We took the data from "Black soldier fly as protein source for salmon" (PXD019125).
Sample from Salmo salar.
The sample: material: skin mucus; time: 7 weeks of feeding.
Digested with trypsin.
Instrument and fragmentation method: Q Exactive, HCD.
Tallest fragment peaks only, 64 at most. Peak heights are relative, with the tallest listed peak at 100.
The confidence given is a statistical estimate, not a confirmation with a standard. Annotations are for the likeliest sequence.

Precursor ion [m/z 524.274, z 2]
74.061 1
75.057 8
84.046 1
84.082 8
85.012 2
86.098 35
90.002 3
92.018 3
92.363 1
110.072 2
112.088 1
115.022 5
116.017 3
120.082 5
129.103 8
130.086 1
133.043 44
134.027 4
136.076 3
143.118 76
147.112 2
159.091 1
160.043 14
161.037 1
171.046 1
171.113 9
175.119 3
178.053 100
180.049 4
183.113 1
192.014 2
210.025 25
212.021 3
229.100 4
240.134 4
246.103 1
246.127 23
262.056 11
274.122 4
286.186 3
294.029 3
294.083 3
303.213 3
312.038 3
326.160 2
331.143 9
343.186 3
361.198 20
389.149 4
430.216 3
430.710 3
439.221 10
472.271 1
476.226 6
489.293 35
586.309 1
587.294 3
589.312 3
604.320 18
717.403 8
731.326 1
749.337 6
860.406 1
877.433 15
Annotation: 147.11 is y1+ +K, 303.21 is y2+ +R, 489.29 is y3+ +W, 604.32 is y4+ +D, 717.40 is y5+ +I, 877.43 is y6+ +C(cam), 439.22 is y6++, 171.11 is b2+ +GI, 331.14 is b3+ +C(cam), 129.10 is y1-H2O+, 130.09 is y1-NH3+, 286.19 is y2-NH3+, 472.27 is y3-NH3+, 586.31 is y4-H2O+, 587.29 is y4-NH3+, 860.41 is y6-NH3+, 430.22 is y6-H2O++, 430.71 is y6-NH3++, 143.12 is a2+, 246.13 is int IC(cam)-CO, 274.12 is int IC(cam), 343.19 is int WR, 389.15 is int C(cam)ID, 84.08 is Imm-K-NH3, 86.10 is Imm-L/I, 112.09 is Imm-R-NH3, 133.04 is Imm-C(cam), 159.09 is Imm-W
Proposed peptide: GIC(cam)IDWRK, probability 99%
Modifications: carbamidomethylation on C3 | Backbone bonds with an ion: 6 of 7 | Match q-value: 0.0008 | Measured neutral mass: 1046.533 Da